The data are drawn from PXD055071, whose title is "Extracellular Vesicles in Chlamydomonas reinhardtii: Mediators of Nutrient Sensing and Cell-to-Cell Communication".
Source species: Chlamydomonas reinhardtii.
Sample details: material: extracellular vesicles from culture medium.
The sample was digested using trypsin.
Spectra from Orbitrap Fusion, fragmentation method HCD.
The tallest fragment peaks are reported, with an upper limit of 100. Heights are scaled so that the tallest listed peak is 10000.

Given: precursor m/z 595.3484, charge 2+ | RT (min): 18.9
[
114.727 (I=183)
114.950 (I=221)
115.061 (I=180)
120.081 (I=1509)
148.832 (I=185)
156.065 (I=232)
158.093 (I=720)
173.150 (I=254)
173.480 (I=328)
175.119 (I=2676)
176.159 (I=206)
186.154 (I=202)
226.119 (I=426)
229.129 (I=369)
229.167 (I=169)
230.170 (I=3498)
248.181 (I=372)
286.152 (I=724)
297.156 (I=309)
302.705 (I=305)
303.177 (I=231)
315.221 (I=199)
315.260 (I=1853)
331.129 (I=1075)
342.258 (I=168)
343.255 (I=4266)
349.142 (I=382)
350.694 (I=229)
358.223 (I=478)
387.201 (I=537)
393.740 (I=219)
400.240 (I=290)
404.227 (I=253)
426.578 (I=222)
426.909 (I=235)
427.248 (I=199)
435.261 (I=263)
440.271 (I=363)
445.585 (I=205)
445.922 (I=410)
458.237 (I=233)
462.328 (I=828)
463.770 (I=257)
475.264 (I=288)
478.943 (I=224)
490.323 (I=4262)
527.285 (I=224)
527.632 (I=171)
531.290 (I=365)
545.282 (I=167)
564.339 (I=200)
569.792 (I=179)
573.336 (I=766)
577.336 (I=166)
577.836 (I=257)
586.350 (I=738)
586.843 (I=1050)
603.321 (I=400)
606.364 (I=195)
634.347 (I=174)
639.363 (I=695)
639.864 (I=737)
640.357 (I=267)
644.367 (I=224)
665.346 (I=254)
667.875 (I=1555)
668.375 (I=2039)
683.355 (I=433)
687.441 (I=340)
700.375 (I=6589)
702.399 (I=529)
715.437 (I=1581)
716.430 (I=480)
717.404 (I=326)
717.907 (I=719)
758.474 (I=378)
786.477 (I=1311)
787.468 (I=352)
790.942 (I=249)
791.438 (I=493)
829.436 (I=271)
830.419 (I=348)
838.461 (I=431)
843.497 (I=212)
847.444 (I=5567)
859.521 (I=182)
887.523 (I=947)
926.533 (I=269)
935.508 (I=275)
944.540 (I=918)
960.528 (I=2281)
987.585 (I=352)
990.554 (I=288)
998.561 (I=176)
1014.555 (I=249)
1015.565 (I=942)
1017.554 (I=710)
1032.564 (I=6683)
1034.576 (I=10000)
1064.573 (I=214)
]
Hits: {"(tmt)-LFPQATGAR": 0.99}
Mods: a TMT 6/10/11-plex tag on the N-terminus | Precursor mass error: +0.4 ppm | Backbone bonds with an ion: 8 of 8 | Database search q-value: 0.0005 | Taxon: Chlamydomonas reinhardtii | Precursor neutral mass: 1188.682 Da
Fragment matches: 700.375 = y7, 847.444 = y8, 343.255 = b1, 490.323 = b2, 230.170 = intact tag, 175.119 = y1, 315.260 = a1, 715.437 = b4, 120.081 = immonium F, 786.477 = b5, 586.843 = precursor-NH3++, 887.523 = b6, 1015.565 = b8, 944.540 = b7, 462.328 = a2, 586.350 = precursor-H2O++, 286.152 = y3-NH3, 158.093 = y1-NH3, 387.201 = y4-NH3, 683.355 = y7-NH3, 226.119 = int. PQ, 603.321 = y6, 758.474 = a5, 229.129 = y2-NH3, 987.585 = a8, 830.419 = y8-NH3, 687.441 = a4, 297.156 = int. PQA, 475.264 = y5, 829.436 = y8-H2O, 926.533 = b7-H2O, 404.227 = y4, 458.237 = y5-NH3, 303.177 = y3, 350.694 = y7++, 859.521 = a6, 998.561 = b8-NH3